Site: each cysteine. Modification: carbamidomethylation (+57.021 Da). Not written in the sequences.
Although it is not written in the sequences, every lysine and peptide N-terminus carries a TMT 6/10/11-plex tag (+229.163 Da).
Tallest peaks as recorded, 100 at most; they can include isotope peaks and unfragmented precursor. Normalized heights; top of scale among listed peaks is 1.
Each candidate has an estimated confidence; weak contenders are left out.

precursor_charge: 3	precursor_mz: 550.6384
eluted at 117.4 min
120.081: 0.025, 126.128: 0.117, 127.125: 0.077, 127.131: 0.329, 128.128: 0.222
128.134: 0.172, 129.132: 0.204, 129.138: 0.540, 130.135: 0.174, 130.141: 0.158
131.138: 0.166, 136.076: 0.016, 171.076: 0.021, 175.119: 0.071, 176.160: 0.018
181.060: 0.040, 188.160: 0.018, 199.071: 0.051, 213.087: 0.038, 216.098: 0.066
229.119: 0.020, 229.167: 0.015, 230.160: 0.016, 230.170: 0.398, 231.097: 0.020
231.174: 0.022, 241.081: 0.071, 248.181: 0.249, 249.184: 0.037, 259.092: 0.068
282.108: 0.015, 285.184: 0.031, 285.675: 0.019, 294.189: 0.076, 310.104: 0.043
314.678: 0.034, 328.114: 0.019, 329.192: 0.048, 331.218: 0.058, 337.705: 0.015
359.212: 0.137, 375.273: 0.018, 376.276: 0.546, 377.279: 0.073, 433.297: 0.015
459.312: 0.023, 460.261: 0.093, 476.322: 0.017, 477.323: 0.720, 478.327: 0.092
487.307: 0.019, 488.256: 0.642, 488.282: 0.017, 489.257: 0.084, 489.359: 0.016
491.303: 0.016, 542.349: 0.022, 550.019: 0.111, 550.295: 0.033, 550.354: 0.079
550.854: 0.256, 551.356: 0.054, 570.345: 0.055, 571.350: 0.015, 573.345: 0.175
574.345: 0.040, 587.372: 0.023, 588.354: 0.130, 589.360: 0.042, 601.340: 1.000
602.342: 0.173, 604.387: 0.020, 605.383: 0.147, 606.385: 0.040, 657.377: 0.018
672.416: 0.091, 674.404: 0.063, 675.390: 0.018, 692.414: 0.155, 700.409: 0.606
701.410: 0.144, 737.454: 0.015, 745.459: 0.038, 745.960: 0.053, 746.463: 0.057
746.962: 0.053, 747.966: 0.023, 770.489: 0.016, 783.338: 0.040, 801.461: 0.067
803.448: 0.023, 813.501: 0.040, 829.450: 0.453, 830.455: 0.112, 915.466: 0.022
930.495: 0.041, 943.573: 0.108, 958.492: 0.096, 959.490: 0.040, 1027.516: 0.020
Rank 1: EELVEESQTK
How sure: 99%
Formula: C65[13C]8H122N14[15N]2O26 | Precursor mass error: +0.5 ppm | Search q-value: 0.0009 | Protein's organism: Homo sapiens | Precursor neutral mass: 1648.893 Da
Peak annotations:
* 126.128 = reporter
* 127.125 = reporter
* 127.131 = reporter
* 128.128 = reporter
* 128.134 = reporter
* 129.132 = reporter
* 129.138 = reporter
* 130.135 = reporter
* 130.141 = reporter
* 131.138 = reporter
* 216.098 = int SQ
* 229.119 = int VE
* 230.160 = y2-H2O^2+
* 230.170 = tag ion
* 231.097 = int EE-CO
* 231.174 = tag ion iso1
* 241.081 = int EE-H2O
* 259.092 = int EE
* 294.189 = y3-H2O^2+
* 331.218 = a1
* 337.705 = y4-H2O^2+
* 359.212 = b1
* 376.276 = y1
* 377.279 = y1 iso1
* 459.312 = y2-H2O
* 460.261 = a2
* 477.323 = y2
* 478.327 = y2 iso1
* 488.256 = b2
* 489.257 = b2 iso1
* 573.345 = a3
* 574.345 = a3 iso1
* 587.372 = y3-H2O
* 588.354 = y3-NH3
* 589.360 = y3-NH3 iso1
* 601.340 = b3
* 602.342 = b3 iso1
* 605.383 = y3
* 606.385 = y3 iso1
* 672.416 = a4
* 674.404 = y4-H2O
* 675.390 = y4-NH3
* 692.414 = y4
* 700.409 = b4
* 701.410 = b4 iso1
* 801.461 = a5
* 803.448 = y5-H2O
* 829.450 = b5
* 830.455 = b5 iso1
* 930.495 = a6
* 958.492 = b6
* 959.490 = b6 iso1
* 1027.516 = b7-H2O

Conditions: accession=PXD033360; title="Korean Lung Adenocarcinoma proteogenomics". The sample was sourced from Homo sapiens. Sample details: material: lung tissue; clinical group: never-smoker lung adenocarcinoma without EGFR or ALK alteration; extract: tryptic peptides, high-pH reversed-phase fraction, global proteome; fraction: 8. The proteins had been digested by trypsin. Spectra were recorded on Q Exactive using HCD fragmentation.